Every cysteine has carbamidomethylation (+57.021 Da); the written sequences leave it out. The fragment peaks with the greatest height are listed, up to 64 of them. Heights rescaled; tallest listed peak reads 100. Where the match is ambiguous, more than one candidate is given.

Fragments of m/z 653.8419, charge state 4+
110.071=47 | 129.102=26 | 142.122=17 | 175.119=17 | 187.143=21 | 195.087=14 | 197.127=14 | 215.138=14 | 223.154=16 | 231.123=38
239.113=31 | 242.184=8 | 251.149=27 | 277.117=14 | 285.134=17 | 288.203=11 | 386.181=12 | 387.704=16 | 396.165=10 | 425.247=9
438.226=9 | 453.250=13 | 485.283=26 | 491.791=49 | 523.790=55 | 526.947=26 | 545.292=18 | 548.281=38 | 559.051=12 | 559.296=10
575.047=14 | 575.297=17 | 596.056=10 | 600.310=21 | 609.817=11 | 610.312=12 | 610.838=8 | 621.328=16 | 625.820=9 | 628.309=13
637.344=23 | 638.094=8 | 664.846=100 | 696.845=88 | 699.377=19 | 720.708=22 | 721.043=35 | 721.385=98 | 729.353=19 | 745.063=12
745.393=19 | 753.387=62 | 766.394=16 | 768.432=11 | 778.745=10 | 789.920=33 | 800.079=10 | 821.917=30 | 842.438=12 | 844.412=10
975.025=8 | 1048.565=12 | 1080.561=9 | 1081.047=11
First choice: ITTHFELKHLSSGDLLRDNM[Oxidation]LR
Estimated confidence: secure
Molecular formula: C113H186N34O35S
Source protein: GTP:AMP phosphotransferase AK3, mitochondrial (AK3, Q9UIJ7)
Location: 27-48
Assigned peaks:
ion	m/z
immonium H	110.071
y1	175.119
a2	187.143
b2-H2O	197.127
b2	215.138
y2	288.203
int(THF)	386.181
y4-CH4SO	485.283
y8-CH4SO++	491.791
y8++	523.790
b9-H2O++	545.292
y14+++	548.281
y19++++	575.047
y19++++ 13C	575.297
b5	600.310
y10++	609.817
b10++	610.838
y12-CH4SO++	664.846
y12++	696.845
y18+++	720.708
y18+++ 13C	721.043
y13-CH4SO++	721.385
b6	729.353
y13++	753.387
y19+++	766.394
y14-CH4SO++	789.920
y20+++	800.079
y14++	821.917
b7	842.438
b17++	975.025
y18-CH4SO++	1048.565
y18++	1080.561
b19-NH3++	1081.047

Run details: This sample is of Homo sapiens origin. Digestion enzyme: trypsin. Fragment ions were generated by HCD.